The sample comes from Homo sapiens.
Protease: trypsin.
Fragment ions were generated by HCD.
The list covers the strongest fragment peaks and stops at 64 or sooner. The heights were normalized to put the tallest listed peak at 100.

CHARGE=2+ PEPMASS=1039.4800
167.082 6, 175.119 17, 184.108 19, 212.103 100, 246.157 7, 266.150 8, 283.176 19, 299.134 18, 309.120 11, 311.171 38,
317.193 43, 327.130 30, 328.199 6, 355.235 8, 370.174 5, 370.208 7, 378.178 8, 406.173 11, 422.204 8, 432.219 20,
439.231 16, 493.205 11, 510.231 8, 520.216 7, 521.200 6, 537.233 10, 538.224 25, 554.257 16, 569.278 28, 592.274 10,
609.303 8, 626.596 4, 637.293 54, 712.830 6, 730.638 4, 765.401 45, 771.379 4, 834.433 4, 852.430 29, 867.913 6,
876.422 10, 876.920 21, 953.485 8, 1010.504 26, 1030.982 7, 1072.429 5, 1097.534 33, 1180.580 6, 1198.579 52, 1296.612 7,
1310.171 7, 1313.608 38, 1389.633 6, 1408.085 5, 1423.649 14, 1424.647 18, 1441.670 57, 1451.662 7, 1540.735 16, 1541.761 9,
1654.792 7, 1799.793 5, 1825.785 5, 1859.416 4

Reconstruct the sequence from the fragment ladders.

The uncharged mass of the precursor at m/z 1039.4800 (2+) is 2076.945 Da.

y series, read from the C-terminus, starting from water plus a proton (19.018):
y1 175.119: +156.101 = R
y2 246.157: +71.038 = A
y3 317.193: +71.036 = A
y4 432.219: +115.026 = D
y5 569.278: +137.059 = H
y7 765.401: +196.123 = perhaps P + V (order unknown)
y8 852.430: +87.029 = S
y9 953.485: +101.055 = T
y10 1010.504: +57.019 = G
y11 1097.534: +87.030 = S
y12 1198.579: +101.045 = T
y13 1313.608: +115.029 = D
y14 1441.670: +128.062 = Q
y15 1540.735: +99.065 = V
y16 1654.792: +114.057 = N
Last y ion to whole peptide (MH+): 423.16 = a gap that this step does not resolve

b series, read from the N-terminus, beginning at a proton (1.007):
b 327.130: +326.123 = tentatively Y + Y
b 538.224: +211.094 = perhaps N + P (order unknown)
b 637.293: +99.069 = V

Across the two ladders, b 327.130 to the complement of y 1654.792: 97.04 = P

What the steps support is <326.123>PNVQDTSGTS<196.123>HDAAR; they leave the rest open.

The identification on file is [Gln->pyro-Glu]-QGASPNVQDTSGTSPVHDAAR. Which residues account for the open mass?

Gap 326.123 -> [Gln->pyro-Glu]-QGAS (326.123)
Gap 196.123 -> PV (196.121)
Its calculated mass is 2076.946 Da, and the precursor gives 2076.945.

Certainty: 0.99
Assignments: 175.12 y1, 212.10 a3, 246.16 y2, 299.13 a4, 309.12 b4-H2O, 311.17 PNV internal, 317.19 y3, 327.13 b4, 370.17 ASPN internal, 406.17 b5-H2O, 432.22 y4, 439.23 PNVQ internal, 510.23 a6, 520.22 b6-H2O, 521.20 b6-NH3, 538.22 b6, 554.26 PNVQD internal, 569.28 y5, 609.30 a7, 637.29 b7, 712.83 y14-NH3^2+, 765.40 y7, 834.43 y8-H2O, 852.43 y8, 867.91 y17-NH3^2+, 876.42 y17^2+, 876.92 y17^2+ M+1, 953.49 y9, 1010.50 y10, 1030.98 prec-NH3^2+, 1097.53 y11, 1180.58 y12-H2O, 1198.58 y12, 1313.61 y13, 1423.65 y14-H2O, 1424.65 y14-NH3, 1441.67 y14, 1540.74 y15, 1654.79 y16